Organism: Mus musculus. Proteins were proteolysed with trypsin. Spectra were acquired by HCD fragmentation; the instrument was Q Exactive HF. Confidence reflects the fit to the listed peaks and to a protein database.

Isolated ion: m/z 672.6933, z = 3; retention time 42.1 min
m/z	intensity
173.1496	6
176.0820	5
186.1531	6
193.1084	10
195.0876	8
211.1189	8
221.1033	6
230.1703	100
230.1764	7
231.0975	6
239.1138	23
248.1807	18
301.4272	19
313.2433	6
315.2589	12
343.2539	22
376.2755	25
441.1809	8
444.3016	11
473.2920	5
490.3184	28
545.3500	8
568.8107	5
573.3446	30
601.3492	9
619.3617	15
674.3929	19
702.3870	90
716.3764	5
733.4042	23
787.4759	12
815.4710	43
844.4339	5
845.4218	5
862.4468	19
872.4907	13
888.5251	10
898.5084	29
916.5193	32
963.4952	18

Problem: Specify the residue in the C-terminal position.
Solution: Lysine [K].

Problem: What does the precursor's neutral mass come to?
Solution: 2015.058 Da [(m/z − 1.00728) × 3].

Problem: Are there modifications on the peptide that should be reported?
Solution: Yes. Reportable: a TMT 6/10/11-plex tag on the N-terminus and a TMT 6/10/11-plex tag on K13.

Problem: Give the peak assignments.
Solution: 211.1189 internal TH-CO, 221.1033 internal TH-H2O, 230.1703 cleaved tag, 231.0975 internal TE, 239.1138 internal TH, 315.2589 a1, 343.2539 b1, 376.2755 y1, 444.3016 b2, 473.2920 y2-NH3, 490.3184 y2, 545.3500 a3, 568.8107 b8-H2O++, 573.3446 b3, 601.3492 y3-H2O, 619.3617 y3, 674.3929 a4, 702.3870 b4, 716.3764 y4-NH3, 733.4042 y4, 787.4759 a5, 815.4710 b5, 844.4339 y5-H2O, 845.4218 y5-NH3, 862.4468 y5, 888.5251 a6, 898.5084 b6-H2O, 916.5193 b6, 963.4952 y6

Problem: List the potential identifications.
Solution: [TMT6plex]-LTEELTHTENENK[TMT6plex] [high, 99%]

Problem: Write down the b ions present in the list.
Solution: b1, b2, b3, b4, b5 and b6.

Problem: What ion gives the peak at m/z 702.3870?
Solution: The signal at m/z 702.3870 is annotated b4: the first 4 residues (LTEE), charge 1+.

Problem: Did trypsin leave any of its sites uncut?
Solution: No.